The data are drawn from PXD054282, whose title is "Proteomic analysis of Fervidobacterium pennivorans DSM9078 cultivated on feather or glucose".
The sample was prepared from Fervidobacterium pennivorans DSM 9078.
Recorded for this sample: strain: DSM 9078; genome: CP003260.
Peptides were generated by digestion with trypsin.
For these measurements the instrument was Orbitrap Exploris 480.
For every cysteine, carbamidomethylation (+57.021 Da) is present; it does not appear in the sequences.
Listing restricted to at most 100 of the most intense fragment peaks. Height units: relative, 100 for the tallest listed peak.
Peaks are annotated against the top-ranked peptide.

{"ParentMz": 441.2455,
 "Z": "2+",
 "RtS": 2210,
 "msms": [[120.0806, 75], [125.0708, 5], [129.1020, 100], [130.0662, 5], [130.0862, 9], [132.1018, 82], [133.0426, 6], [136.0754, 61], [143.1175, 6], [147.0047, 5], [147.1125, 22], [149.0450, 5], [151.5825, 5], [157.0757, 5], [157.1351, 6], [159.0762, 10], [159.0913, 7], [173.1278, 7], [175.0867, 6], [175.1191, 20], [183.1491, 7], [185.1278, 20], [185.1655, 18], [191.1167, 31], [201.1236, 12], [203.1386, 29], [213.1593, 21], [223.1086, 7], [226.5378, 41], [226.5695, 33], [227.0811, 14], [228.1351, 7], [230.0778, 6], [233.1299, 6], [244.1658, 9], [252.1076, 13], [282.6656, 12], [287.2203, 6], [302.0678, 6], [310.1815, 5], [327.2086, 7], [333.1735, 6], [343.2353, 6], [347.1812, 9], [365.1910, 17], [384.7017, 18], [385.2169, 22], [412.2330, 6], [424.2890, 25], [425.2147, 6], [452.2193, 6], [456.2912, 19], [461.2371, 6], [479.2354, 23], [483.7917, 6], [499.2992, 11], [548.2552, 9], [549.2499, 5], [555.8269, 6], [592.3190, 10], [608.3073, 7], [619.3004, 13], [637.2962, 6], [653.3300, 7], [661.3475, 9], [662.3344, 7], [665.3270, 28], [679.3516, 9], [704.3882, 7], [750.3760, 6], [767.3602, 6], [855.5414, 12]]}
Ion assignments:
132.1018 y1
185.1278 y2-H2O
203.1386 y2
228.1351 b2
347.1812 b3-H2O
365.1910 b3
384.7017 y7^2+
479.2354 b4
592.3190 b5
679.3516 b6
Rank 1: INHNLSAL
Probability: 99%
PTMs: none; Calculated monoisotopic mass: 880.4767 Da; Error: -0.2 ppm; Protein: Flagellin (Ferpe_1852, H9UEF9); Residues: 3-10; Species: Fervidobacterium pennivorans; Precursor neutral mass: 880.476 Da; Peptide ends: one end was not made by the enzyme